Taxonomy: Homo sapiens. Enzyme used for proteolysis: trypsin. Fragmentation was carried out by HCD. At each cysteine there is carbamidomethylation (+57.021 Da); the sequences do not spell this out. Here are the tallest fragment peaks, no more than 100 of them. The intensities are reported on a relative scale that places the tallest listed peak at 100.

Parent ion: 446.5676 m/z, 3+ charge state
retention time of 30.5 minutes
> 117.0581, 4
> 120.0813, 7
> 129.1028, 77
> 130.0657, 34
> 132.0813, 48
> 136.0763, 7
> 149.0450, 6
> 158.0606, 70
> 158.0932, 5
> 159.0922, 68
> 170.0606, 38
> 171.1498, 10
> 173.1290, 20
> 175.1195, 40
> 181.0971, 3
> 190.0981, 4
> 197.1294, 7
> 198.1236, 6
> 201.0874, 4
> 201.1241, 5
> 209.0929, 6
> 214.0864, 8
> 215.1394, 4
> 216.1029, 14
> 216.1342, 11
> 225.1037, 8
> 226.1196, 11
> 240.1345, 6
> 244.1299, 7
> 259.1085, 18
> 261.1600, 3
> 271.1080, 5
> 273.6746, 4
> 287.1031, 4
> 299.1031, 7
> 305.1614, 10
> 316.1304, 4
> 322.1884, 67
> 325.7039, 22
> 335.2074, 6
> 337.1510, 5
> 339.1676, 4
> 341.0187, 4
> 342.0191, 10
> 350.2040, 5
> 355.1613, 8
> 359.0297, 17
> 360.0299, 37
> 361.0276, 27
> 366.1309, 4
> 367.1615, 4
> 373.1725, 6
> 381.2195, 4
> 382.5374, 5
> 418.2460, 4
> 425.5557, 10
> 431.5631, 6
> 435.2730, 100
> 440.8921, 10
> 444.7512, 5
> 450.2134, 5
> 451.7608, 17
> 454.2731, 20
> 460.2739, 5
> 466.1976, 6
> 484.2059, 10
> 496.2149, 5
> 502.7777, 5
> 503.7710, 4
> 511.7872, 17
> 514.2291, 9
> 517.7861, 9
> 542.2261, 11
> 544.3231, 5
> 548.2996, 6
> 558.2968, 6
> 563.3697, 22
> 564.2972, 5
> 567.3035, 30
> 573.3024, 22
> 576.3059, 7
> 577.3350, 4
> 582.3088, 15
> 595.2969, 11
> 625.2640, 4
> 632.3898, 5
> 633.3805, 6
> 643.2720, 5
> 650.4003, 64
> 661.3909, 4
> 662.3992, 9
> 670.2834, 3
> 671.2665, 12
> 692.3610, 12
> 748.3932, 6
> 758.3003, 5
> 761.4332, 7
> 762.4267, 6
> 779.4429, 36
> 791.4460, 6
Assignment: WEDKESKIFR
Probability correct: 99%
Modified residues: none
Molecular formula: C61H92N16O18
Intensity explained: 45%
Measured neutral mass: 1336.681 Da
Ions assigned: y1 (175.1195), y2 (322.1884), y3 (435.2730), y4 (563.3697), y5 (650.4003), y5 2+ (325.7039), y6 (779.4429), y7 2+ (454.2731), y8 2+ (511.7872), y9 2+ (576.3059), b2 (316.1304), y1-NH3 (158.0932), y2-NH3 (305.1614), y3-NH3 (418.2460), y4-NH3 2+ (273.6746), y5-H2O (632.3898), y5-NH3 (633.3805), y6-H2O (761.4332), y6-H2O 2+ (381.2195), y8-H2O 2+ (502.7777), y9-H2O 2+ (567.3035), b4-NH3 (542.2261), b5-H2O (670.2834), b5-NH3 (671.2665), b6-NH3 (758.3003), p-NH3 3+ (440.8921), int. SK-H2O (198.1236), int. SK (216.1342), int. DK (244.1299), int. IF (261.1600), int. EDK-H2O (355.1613), int. EDK (373.1725), imm(F) (120.0813), imm(W) (159.0922)